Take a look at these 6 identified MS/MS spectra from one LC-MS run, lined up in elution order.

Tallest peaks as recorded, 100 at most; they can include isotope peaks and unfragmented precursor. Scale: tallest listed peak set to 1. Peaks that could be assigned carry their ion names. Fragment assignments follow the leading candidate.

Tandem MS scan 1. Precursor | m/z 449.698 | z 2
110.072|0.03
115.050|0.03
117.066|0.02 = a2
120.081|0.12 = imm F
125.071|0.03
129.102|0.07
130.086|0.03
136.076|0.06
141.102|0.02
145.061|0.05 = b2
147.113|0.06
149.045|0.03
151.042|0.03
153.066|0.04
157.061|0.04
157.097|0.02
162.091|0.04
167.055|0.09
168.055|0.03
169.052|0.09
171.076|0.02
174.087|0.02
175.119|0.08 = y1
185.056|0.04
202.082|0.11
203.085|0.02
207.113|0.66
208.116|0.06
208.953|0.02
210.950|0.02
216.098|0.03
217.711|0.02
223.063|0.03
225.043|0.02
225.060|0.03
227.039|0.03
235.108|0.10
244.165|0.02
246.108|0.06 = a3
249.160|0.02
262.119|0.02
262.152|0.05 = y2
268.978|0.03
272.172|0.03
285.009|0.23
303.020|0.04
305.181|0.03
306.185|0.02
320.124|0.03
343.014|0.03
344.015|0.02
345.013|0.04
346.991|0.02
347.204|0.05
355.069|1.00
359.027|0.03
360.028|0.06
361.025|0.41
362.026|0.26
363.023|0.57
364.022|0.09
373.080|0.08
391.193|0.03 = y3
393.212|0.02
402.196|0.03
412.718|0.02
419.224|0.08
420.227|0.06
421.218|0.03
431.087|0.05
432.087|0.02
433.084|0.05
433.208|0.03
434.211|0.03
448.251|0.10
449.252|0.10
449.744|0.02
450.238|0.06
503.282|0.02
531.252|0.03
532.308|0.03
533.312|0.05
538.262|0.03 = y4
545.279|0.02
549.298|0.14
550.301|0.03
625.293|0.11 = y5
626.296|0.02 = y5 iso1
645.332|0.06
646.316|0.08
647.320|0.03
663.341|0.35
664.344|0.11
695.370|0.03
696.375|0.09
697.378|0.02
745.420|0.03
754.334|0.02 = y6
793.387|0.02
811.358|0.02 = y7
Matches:
1) SGESFESR	very likely, 90%
Formula: C36H55N11O16 | Theoretical neutral mass: 897.3828 Da | Matched intensity: 8%
Probably mixed in: SFNTTTAR/2 at m/z 449.22, with 235.11 [b2], 347.20 [y3], 448.25 [y4], 549.30 [y5], 663.34 [y6]

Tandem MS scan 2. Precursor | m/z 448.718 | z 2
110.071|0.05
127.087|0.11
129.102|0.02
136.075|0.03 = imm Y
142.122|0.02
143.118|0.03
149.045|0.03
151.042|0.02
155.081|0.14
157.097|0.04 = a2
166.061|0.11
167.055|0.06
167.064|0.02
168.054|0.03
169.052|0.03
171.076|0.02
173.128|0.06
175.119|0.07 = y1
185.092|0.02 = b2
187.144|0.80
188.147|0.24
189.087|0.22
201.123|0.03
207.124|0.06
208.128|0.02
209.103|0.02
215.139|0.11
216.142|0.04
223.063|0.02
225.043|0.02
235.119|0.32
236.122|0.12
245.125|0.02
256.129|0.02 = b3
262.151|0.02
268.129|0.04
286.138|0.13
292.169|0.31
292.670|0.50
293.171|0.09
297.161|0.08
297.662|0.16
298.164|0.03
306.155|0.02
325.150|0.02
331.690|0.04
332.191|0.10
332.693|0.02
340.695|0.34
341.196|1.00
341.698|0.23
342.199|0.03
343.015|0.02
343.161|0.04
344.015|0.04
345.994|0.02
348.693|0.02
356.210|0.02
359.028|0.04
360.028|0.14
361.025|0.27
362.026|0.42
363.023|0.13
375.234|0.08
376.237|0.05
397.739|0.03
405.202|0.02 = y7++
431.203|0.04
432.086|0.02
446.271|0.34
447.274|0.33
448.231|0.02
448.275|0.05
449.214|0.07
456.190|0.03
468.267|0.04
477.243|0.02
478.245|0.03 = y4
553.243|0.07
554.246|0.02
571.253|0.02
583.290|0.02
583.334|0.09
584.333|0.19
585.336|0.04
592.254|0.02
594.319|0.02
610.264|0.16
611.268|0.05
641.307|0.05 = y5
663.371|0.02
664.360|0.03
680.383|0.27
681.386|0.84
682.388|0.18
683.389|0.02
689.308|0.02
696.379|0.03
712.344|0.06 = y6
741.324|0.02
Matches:
1) SPAYMTAR	very likely, 90%
Formula: C38H61N11O12S | Theoretical neutral mass: 895.4222 Da | Matched intensity: 3%

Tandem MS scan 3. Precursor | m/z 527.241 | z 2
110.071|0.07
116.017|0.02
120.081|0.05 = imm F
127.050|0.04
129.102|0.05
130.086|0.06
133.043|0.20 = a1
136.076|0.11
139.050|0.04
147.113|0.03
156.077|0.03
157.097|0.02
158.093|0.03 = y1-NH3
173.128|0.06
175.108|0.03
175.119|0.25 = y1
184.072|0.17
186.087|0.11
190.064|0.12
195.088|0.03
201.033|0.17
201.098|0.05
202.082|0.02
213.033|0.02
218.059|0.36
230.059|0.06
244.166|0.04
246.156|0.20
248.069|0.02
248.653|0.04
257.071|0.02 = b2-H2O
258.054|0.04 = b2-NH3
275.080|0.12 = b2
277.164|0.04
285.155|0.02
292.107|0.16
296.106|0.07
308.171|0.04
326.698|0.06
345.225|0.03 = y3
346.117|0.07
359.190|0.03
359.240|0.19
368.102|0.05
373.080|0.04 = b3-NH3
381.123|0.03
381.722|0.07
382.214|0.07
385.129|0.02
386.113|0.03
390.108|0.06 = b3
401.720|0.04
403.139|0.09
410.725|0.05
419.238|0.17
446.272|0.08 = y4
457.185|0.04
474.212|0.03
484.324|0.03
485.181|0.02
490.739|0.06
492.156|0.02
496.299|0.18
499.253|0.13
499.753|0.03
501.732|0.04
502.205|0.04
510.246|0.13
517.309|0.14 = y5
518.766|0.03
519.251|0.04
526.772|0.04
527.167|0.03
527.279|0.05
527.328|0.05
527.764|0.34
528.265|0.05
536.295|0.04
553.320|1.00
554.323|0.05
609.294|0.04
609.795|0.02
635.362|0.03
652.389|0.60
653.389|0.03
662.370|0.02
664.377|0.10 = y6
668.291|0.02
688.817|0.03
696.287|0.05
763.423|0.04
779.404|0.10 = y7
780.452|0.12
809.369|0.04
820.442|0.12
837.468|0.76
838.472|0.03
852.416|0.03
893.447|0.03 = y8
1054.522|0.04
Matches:
1) C(cam)NDFATAVR	near certain, 98%
Formula: C43H68N14O15S | Theoretical neutral mass: 1052.4709 Da | Matched intensity: 14%

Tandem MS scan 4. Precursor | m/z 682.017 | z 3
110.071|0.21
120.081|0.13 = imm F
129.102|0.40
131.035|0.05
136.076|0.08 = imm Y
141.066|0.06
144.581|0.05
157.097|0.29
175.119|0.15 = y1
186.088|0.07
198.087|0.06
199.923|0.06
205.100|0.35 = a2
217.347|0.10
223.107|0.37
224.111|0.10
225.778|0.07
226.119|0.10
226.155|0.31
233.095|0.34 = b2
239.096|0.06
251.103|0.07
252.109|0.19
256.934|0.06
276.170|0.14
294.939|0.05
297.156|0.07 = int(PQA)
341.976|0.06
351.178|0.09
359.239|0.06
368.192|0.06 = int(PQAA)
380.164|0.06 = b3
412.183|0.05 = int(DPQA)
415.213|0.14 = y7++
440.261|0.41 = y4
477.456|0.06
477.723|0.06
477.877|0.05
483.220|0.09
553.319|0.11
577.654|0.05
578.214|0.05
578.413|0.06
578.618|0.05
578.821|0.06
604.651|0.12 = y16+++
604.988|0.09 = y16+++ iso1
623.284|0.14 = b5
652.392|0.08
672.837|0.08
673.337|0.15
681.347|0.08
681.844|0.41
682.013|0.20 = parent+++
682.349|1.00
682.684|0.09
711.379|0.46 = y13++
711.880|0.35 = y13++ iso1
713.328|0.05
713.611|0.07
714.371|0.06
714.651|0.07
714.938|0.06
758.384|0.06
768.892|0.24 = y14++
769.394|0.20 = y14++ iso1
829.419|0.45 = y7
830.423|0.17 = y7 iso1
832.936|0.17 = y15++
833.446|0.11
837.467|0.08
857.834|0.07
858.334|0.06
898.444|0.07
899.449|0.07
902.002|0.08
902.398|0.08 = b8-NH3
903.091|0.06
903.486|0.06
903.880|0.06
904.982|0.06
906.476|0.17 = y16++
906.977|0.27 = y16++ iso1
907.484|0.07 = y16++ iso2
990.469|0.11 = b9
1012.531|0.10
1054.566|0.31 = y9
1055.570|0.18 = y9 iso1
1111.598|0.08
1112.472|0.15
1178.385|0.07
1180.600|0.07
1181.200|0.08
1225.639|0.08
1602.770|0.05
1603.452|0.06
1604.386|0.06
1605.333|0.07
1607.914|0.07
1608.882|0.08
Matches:
1) TMFKDPQAAPKPYEPPAR	near certain, 99%
Formula: C93H142N24O26S | Theoretical neutral mass: 2043.0248 Da | Matched intensity: 42%

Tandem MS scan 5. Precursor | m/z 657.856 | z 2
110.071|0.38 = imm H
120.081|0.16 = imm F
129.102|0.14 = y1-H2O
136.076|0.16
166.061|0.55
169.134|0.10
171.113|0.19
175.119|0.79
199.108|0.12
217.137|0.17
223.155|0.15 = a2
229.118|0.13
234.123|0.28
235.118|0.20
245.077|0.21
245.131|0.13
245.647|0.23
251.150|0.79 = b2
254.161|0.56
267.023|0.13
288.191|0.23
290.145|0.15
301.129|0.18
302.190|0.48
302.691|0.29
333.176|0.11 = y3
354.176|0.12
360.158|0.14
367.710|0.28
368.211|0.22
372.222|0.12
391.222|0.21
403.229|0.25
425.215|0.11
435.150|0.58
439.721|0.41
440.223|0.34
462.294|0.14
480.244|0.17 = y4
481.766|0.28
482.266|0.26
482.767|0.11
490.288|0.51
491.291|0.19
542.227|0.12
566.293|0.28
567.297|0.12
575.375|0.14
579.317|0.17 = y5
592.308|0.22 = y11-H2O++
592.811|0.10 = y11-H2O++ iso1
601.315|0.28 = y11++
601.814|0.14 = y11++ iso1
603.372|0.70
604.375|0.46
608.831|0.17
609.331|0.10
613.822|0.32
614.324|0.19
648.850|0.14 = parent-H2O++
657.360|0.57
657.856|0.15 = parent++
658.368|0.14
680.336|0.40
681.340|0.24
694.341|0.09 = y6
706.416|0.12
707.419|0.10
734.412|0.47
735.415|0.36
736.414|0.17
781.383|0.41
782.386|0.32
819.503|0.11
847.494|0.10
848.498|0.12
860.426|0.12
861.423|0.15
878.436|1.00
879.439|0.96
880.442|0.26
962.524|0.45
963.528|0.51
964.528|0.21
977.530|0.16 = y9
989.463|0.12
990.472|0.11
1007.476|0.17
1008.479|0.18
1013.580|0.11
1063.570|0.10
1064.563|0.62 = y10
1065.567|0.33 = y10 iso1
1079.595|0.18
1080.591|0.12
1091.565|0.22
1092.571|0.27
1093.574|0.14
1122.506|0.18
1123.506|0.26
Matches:
1) IHSALVDVFGEK	near certain, 99%
Formula: C60H95N15O18 | Theoretical neutral mass: 1313.6980 Da | Matched intensity: 17%
Probably mixed in: RPHVIMLDEPTNYLDR/3 at m/z 657.00, with 175.12 [y1], 254.16 [b2], 290.15 [y2], 391.22 [b3], 403.23 [y3], 490.29 [b4], 566.29 [y4], 603.37 [b5], 680.34 [y5], 734.41 [b6], 781.38 [y6], 847.49 [b7], 878.44 [y7], 962.52 [b8], 1007.48 [y8], 1091.57 [b9], 1122.51 [y9]

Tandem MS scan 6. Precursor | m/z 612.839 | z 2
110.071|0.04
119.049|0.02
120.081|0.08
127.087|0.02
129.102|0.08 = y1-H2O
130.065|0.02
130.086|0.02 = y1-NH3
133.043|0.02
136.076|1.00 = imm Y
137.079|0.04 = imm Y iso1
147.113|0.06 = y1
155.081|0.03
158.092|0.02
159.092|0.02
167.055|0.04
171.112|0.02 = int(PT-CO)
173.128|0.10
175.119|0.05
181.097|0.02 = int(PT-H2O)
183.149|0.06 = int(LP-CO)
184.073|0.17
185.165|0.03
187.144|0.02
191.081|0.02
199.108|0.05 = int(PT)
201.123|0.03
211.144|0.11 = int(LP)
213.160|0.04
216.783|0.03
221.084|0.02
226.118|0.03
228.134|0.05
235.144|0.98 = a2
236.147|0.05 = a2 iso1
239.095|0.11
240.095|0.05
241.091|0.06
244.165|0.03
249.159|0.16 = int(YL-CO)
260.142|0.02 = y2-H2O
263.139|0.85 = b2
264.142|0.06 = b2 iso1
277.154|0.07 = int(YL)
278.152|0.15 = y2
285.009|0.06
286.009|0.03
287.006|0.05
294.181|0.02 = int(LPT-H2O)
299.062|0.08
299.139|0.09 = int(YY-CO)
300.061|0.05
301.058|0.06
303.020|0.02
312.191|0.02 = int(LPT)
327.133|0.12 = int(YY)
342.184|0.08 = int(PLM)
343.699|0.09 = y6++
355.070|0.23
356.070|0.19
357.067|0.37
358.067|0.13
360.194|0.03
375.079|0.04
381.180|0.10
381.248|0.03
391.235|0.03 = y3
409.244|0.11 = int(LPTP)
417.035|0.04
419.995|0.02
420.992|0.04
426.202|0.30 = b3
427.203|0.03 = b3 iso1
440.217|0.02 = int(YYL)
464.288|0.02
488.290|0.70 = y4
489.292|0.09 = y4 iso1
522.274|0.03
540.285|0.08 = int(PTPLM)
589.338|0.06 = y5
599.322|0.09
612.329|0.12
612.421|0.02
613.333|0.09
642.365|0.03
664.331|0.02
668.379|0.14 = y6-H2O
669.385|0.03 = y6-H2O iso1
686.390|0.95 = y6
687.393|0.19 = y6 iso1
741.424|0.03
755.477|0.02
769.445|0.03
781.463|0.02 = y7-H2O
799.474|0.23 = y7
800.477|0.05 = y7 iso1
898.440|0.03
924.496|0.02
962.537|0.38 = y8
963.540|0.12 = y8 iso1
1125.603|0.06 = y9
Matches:
1) VYYLPTPLMK	near certain, 99%
Formula: C60H93N11O14S | Theoretical neutral mass: 1223.6624 Da | Matched intensity: 70%

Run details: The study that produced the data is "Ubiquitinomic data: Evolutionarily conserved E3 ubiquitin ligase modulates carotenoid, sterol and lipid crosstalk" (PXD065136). The sample analysed here came from Phaffia rhodozyma. Recorded for this sample: strain: CBS 6938; material: cells; time: 12 h culture; extract: K-ε-GG ubiquitin remnant peptide enrichment. Digest: trypsin. Acquired on Q Exactive HF-X with HCD.